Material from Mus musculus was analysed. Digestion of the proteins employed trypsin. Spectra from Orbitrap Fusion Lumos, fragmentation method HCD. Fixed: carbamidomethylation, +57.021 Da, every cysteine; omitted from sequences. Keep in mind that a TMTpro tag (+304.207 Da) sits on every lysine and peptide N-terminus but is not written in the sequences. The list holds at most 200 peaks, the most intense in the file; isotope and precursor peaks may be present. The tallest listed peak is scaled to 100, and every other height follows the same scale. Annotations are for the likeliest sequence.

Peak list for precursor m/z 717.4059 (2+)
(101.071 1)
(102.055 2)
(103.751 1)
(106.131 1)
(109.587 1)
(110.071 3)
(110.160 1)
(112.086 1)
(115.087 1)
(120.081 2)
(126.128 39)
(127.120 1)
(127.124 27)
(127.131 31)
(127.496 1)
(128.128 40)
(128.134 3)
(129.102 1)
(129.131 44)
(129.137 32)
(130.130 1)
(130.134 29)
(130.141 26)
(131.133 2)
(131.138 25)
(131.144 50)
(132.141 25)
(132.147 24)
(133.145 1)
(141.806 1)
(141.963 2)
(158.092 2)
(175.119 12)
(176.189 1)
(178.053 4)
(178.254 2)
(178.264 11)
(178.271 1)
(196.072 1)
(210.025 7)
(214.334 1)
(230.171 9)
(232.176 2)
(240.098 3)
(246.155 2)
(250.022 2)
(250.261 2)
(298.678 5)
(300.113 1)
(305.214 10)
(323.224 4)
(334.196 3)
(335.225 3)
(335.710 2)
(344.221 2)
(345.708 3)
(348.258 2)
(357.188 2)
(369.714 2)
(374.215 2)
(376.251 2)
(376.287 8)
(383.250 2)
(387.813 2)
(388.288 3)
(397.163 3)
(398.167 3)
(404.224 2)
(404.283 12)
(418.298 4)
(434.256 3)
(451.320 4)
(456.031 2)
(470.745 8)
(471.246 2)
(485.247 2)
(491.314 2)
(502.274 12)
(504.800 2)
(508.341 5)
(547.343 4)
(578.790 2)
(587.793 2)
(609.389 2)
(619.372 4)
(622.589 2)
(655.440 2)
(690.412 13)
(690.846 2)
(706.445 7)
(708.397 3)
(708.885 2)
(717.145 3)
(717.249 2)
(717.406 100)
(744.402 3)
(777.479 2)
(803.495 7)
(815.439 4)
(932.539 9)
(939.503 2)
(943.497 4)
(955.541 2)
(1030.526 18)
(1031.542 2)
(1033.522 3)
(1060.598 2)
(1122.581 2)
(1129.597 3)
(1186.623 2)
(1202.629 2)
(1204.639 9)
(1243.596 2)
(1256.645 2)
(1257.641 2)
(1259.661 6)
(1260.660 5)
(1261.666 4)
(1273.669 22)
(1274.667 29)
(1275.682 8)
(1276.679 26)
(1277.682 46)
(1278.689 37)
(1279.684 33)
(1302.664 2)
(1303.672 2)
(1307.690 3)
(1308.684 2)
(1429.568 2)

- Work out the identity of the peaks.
  y1 +R: 175.119
y2 +A: 246.155
y3 +Q: 374.215
y4 +Q: 502.274
y6 +LE: 744.402
y7 +A: 815.439
y8 +Q: 943.497
y9 +S: 1030.526
b1 +V: 404.283
b2 +S: 491.314
b3 +Q: 619.372
b4 +A: 690.412
b5 +L: 803.495
b6 +E: 932.539
b7 +Q: 1060.598
y1-NH3: 158.092
y3-NH3: 357.188
y4-NH3: 485.247
a1: 376.287
precursor-H2O(2+): 708.397
precursor(2+): 717.406
Imm-Q: 101.071
Imm-E: 102.055
Imm-R-NH3: 112.086
tag ion: 305.214
tag reporter: 126.128
tag reporter: 127.120
tag reporter: 127.124
tag reporter: 127.131
tag reporter: 128.128
tag reporter: 128.134
tag reporter: 129.131
tag reporter: 129.137
tag reporter: 130.130
tag reporter: 130.134
tag reporter: 130.141
tag reporter: 131.133
tag reporter: 131.138
tag reporter: 131.144
tag reporter: 132.141
tag reporter: 132.147
tag reporter: 133.145

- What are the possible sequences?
  VSQALEQQAR (99%)